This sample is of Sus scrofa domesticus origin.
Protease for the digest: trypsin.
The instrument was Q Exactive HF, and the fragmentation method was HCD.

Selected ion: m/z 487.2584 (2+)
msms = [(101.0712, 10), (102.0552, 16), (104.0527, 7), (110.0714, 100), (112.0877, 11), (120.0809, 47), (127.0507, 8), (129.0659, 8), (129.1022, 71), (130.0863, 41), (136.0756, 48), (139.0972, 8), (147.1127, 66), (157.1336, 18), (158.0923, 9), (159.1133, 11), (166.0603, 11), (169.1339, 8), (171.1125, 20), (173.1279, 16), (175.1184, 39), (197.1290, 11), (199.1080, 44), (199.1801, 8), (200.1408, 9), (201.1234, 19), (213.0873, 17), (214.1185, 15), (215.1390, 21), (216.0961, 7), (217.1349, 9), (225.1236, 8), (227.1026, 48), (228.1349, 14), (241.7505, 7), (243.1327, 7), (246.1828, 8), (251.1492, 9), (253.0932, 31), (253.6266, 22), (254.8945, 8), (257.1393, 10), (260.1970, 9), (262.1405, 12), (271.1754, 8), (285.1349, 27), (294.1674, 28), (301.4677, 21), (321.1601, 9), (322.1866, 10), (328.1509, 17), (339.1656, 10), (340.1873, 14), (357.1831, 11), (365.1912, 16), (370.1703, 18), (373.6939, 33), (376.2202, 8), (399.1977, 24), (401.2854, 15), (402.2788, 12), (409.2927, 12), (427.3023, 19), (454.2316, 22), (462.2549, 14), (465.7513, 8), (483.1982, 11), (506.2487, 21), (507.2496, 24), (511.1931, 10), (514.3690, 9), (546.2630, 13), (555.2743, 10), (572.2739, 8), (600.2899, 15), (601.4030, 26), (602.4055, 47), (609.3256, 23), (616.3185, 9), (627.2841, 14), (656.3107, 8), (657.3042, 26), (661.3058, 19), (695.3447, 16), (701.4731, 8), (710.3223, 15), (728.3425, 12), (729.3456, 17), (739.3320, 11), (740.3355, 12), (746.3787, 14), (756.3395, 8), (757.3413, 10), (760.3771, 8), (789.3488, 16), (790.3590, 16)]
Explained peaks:
147.1127: y1 +K
260.1970: y2 +L
462.2549: y4 +DS
746.3787: y6 +FH
373.6939: y6++
228.1349: b2 +QV
627.2841: b5 +FHD
129.1022: y1-H2O
130.0863: y1-NH3
729.3456: y6-NH3
101.0712: a1
200.1408: a2
110.0714: imm H
120.0809: imm F
Assignment: QVFHDSLK (90%)
Calculated mass: 972.5029 Da; Share of listed intensity explained: 26%; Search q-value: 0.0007; Organism: Sus scrofa; Neutral mass: 972.502 Da; Order not shown by the fragments: Q1-V2, F3-H4
Another precursor seems to contribute: RHPDYSVSLLLR (3+, m/z 485.94): y1 175.1184, b2 294.1674, y3 401.2854, b4 506.2487, y4 514.3690, y5 601.4030, b6 756.3395